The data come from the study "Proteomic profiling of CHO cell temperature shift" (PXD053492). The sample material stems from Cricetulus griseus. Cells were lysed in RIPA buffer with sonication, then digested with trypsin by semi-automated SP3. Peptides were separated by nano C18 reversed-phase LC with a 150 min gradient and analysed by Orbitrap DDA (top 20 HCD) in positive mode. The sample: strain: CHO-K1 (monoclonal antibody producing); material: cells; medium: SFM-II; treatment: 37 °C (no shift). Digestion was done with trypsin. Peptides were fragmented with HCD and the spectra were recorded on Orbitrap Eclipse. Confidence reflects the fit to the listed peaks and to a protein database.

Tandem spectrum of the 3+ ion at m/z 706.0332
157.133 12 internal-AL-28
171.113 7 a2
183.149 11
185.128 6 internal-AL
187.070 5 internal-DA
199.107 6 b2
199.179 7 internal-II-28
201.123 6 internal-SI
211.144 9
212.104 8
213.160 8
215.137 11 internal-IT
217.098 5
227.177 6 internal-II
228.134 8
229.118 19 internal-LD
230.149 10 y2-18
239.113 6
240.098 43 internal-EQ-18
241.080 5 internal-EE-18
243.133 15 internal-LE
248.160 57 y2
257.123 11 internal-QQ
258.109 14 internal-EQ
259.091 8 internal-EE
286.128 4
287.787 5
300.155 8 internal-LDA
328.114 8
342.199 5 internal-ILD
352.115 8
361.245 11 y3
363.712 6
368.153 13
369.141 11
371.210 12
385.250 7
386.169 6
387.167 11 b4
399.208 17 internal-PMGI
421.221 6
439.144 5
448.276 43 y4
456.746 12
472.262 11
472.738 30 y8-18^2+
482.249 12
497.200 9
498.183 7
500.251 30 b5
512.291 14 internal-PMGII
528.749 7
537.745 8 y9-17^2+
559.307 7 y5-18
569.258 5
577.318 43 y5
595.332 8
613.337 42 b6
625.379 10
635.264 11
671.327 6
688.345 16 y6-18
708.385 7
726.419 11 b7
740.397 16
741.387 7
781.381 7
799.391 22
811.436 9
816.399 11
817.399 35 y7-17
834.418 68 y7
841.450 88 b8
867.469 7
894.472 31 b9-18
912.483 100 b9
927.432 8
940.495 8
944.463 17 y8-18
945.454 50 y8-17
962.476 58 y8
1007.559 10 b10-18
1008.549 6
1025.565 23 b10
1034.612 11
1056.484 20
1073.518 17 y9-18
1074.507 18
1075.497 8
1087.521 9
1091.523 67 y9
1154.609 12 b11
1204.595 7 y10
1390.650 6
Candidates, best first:
- TPMGIILDALEQQEESITK (prob. 0.99)
Error: +0.4 ppm | Explained intensity: 73% | Cleavages seen: 14 of 18